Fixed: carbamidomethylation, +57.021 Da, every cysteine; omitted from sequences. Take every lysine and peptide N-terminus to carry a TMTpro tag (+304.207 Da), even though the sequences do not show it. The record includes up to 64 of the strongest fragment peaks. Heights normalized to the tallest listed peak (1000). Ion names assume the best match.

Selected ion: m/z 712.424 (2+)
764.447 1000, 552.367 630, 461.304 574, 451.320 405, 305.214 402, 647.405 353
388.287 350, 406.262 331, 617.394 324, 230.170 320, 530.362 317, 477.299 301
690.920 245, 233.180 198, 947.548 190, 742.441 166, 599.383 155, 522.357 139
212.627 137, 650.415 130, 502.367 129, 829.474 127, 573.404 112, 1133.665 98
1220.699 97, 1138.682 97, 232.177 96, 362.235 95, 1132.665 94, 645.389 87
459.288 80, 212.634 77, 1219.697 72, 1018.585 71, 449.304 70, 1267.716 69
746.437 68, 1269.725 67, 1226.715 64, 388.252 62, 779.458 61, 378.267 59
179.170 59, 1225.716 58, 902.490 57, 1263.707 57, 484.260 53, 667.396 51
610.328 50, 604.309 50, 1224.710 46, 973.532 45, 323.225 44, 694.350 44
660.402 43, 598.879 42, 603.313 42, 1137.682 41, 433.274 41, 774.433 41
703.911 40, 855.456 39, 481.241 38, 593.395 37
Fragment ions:
305.214 → whole tag
378.267 → a1
406.262 → b1
449.304 → a2
451.320 → y1
459.288 → b2-H2O
477.299 → b2
522.357 → y2
593.395 → y3
617.394 → a4
645.389 → b4
650.415 → y4
703.911 → precursor-NH3²⁺
746.437 → a5
774.433 → b5
779.458 → y5
902.490 → b7
947.548 → y7
973.532 → b8
1018.585 → y8
Suggested sequence: TAPAEGAAK
Reliability: firm, 99%
Modified residues: only the fixed ones
Molecular formula: C50[13C]14H108N12[15N]4O19
Calculated monoisotopic mass: 1422.8328 Da
Share of listed intensity explained: 31%
Cleavages seen: 7 of 8
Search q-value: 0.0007
From protein: G protein-regulated inducer of neurite outgrowth 1 (Gprin1, A0A8I6AJM0)
Residues: 879-887
Precursor neutral mass: 1422.833 Da

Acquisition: The sample was sourced from Rattus norvegicus. Experimental condition: material: whole brain. Enzyme: trypsin. Spectra were recorded on Orbitrap Fusion using HCD fragmentation.